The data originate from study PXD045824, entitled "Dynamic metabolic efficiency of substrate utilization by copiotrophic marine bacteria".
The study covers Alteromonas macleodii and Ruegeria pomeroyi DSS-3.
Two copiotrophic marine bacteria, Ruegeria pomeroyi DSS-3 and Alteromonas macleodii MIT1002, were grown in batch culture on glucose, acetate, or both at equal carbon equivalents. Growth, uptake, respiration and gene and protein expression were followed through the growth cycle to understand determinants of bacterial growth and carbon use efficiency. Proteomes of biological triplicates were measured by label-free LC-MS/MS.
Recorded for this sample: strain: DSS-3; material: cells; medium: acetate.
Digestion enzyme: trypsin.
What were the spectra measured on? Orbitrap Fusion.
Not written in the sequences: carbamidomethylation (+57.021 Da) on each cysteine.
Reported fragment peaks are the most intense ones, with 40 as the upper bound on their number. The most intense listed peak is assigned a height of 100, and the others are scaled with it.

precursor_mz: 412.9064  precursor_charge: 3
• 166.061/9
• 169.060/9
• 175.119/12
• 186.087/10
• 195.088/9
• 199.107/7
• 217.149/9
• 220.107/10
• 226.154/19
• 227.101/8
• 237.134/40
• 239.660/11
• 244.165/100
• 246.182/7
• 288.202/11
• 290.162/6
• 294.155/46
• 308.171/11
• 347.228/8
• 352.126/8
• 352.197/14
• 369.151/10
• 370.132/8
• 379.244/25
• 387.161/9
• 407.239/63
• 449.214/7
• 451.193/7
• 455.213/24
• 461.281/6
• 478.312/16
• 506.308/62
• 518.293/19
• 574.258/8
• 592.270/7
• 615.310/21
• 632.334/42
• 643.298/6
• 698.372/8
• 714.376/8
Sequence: VHGLVVNGNTVK
Probability: 0.99
Alternatives: none close
Bonds covered: 8 of 11; Protein's organism: Ruegeria pomeroyi; Order not shown by the fragments: V1-H2, G8-N9, V11-K12
What each peak is: 195.088: HG internal; 237.134: b2; 246.182: y2; 294.155: b3; 308.171: HGL internal; 347.228: y3; 379.244: a4; 387.161: NGNT internal; 407.239: b4; 478.312: a5; 506.308: b5; 518.293: y5; 615.310: y6-17; 632.334: y6; 714.376: y7-17